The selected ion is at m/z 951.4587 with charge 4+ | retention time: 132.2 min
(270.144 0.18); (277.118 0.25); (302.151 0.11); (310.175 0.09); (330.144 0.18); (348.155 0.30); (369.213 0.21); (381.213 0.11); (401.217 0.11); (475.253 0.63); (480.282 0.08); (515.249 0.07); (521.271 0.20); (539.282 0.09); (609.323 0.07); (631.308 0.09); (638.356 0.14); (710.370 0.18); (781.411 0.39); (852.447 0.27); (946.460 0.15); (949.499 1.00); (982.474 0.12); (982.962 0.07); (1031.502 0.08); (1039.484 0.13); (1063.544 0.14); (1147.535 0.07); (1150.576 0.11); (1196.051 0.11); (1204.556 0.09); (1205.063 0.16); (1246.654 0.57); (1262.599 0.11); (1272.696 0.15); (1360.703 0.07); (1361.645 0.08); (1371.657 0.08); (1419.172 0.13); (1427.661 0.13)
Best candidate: EFAVGNVETHFIEHHKSDLFADESNPAATEVAYK
ID confidence: 90%
Modified residues: none
Formula: C170H248N44O56
Calculated monoisotopic mass: 3801.7911 Da
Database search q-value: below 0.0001
Ion assignments: y2 310.175 | y3 381.213 | y4 480.282 | y5 609.323 | y6 710.370 | y7 781.411 | y8 852.447 | y9 949.499 | y9 2+ 475.253 | y10 1063.544 | y11 1150.576 | b2 277.118 | b3 348.155 | b18 2+ 1039.484 | b22 2+ 1262.599 | b25 2+ 1427.661 | y12-H2O 2+ 631.308 | b3-H2O 330.144

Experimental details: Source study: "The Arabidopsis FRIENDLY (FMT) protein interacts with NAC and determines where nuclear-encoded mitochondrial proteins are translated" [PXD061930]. The biological material was derived from Arabidopsis thaliana. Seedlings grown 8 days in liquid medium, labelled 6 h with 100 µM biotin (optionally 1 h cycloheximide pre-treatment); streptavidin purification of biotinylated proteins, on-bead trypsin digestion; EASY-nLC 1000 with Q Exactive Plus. Sample conditions: material: seedlings; time: 8 days growth, 6 h biotin labelling; medium: liquid medium; extract: streptavidin-purified biotinylated proteins, on-bead trypsin digest. Digestion protease: trypsin. Instrument | Q Exactive Plus.